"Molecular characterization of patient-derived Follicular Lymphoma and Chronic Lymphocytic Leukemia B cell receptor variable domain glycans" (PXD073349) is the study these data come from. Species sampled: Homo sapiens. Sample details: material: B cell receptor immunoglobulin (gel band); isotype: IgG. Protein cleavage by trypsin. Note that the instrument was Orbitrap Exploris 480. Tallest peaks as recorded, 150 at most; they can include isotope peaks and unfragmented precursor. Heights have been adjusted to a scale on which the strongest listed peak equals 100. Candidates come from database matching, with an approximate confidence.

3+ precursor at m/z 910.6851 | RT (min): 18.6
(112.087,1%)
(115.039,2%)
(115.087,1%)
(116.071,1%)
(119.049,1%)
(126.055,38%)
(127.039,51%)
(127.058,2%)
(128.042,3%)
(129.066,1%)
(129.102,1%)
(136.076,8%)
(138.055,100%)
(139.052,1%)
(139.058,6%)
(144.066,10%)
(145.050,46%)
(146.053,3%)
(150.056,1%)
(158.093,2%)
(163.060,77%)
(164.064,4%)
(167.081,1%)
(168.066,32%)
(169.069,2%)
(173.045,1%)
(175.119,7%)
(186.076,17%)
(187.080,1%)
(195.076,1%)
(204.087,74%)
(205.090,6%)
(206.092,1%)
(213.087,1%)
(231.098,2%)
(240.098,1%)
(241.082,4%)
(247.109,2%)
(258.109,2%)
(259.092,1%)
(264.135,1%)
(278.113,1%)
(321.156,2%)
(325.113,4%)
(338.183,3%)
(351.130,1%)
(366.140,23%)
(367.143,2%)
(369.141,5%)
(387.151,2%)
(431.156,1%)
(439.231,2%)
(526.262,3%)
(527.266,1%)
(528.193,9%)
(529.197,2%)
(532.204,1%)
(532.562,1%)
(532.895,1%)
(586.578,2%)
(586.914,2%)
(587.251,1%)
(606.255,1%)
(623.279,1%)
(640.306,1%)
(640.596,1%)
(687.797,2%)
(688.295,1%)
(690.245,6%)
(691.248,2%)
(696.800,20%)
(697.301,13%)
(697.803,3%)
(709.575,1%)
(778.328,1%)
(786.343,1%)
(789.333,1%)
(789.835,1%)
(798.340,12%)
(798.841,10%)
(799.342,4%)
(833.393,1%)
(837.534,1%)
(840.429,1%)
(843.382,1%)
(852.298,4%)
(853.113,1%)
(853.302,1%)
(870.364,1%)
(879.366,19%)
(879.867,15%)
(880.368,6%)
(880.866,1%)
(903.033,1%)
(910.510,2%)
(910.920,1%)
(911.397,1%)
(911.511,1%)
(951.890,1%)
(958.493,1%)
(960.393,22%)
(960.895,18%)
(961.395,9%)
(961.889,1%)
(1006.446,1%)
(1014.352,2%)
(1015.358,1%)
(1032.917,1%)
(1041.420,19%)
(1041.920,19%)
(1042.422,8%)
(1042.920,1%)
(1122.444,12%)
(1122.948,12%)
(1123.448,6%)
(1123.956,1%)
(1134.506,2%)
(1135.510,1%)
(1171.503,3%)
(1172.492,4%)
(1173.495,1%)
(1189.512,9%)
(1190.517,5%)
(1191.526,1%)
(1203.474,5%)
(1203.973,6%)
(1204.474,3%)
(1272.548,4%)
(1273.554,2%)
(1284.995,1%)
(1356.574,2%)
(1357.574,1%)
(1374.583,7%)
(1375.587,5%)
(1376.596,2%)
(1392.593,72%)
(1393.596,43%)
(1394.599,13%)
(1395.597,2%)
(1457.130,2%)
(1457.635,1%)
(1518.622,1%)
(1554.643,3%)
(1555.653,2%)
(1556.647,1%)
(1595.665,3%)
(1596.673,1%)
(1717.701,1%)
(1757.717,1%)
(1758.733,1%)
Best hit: EEQYN[+1540.5285]STYR 90%
PTMs: an N-glycan of composition HexNAc2Hex7 on N5
Theoretical neutral mass: 2729.0332 Da
Mass error: +0.1 ppm
Matched intensity: 65%
Bond coverage: 6 of 8
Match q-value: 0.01
Residues whose order the peaks leave open: Y4-N5
Ions assigned:
  138.055 oxonium HexNAc fragment
  204.087 oxonium HexNAc
  1392.593 Y1
  1393.596 Y1 13C
  168.066 oxonium HexNAc-2H2O
  366.140 oxonium HexHexNAc
  960.393 Y4^2
  696.800 Y1^2
  1041.420 Y5^2
  879.366 Y3^2
  1041.920 Y5^2 13C
  960.895 Y4^2 13C
  186.076 oxonium HexNAc-H2O
  879.867 Y3^2 13C
  1394.599 Y1 13C2
  697.301 Y1^2 13C
  798.340 Y2^2
  798.841 Y2^2 13C
  144.066 oxonium HexNAc fragment
  961.395 Y4^2 13C2
  528.193 oxonium Hex2HexNAc
  1189.512 Y0
  1042.422 Y5^2 13C2
  136.076 imm. Y
  175.119 y1
  205.090 oxonium HexNAc 13C
  880.368 Y3^2 13C2
  139.058 oxonium HexNAc fragment 13C
  369.141 b3-H2O
  1190.517 Y0 13C
  799.342 Y2^2 13C2
  241.082 b2-H2O
  697.803 Y1^2 13C2
  526.262 y4
  1595.665 Y2
  338.183 y2
  367.143 oxonium HexHexNAc 13C
  158.093 y1-NH3
  439.231 y3
  231.098 a2
  529.197 oxonium Hex2HexNAc 13C
  169.069 oxonium HexNAc-2H2O 13C
  387.151 b3
  321.156 y2-NH3
  586.914 Y3^3 13C
  258.109 int EQ
  1395.597 Y1 13C3
  586.578 Y3^3
  1596.673 Y2 13C
  240.098 int EQ-H2O
  259.092 b2
  187.080 oxonium HexNAc-H2O 13C
  206.092 oxonium HexNAc 13C2
  1757.717 Y3
  1042.920 Y5^2 13C3
  623.279 y5-NH3
  532.562 Y2^3
  532.895 Y2^3 13C
  880.866 Y3^2 13C3
  1758.733 Y3 13C
  112.087 imm. R-NH3
  1191.526 Y0 13C2
  961.889 Y4^2 13C3
  527.266 y4 13C
  587.251 Y3^3 13C2
  278.113 int YN